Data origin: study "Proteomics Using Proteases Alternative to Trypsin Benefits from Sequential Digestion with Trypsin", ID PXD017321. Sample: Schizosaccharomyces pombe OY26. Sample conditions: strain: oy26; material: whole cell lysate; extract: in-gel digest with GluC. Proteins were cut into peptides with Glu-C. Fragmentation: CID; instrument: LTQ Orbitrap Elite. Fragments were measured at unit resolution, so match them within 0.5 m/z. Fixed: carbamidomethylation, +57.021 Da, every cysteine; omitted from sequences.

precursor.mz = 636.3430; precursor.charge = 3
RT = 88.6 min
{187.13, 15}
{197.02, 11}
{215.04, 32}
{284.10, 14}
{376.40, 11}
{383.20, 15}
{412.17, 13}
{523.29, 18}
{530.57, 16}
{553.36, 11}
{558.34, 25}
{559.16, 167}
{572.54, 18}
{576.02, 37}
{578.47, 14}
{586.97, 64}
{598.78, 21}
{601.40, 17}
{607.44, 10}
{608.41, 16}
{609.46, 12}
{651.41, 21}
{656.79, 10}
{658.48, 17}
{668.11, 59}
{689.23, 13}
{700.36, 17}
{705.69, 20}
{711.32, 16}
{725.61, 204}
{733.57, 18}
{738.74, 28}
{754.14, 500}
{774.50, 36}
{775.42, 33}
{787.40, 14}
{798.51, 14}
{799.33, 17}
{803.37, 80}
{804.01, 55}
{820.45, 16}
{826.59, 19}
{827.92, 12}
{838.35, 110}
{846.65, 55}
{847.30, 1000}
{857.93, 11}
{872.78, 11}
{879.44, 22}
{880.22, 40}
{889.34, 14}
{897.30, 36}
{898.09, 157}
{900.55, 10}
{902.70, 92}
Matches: {"ITSVGDAISYITKNPEAK": "99%"}
Modified residues: none
Calculated monoisotopic mass: 1906.0048 Da
Error: +1.3 ppm
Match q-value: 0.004
From protein: Putative acyl carrier protein, mitochondrial (SPAC4H3.09, Q10217)
Residues: 95-112
Taxon: Schizosaccharomyces pombe
Measured neutral mass: 1906.007 Da
Residues whose order the peaks leave open: A7-I8, S9-K13, N14-K18
Interpreted peaks:
847.30,y16++
754.14,y14++
725.61,y13++
559.16,y16-H2O+++
838.35,y16-H2O++ or y16-NH3++
803.37,y15++
668.11,y12++
576.02,y10++
215.04,b2+
558.34,y5+
598.78,y17+++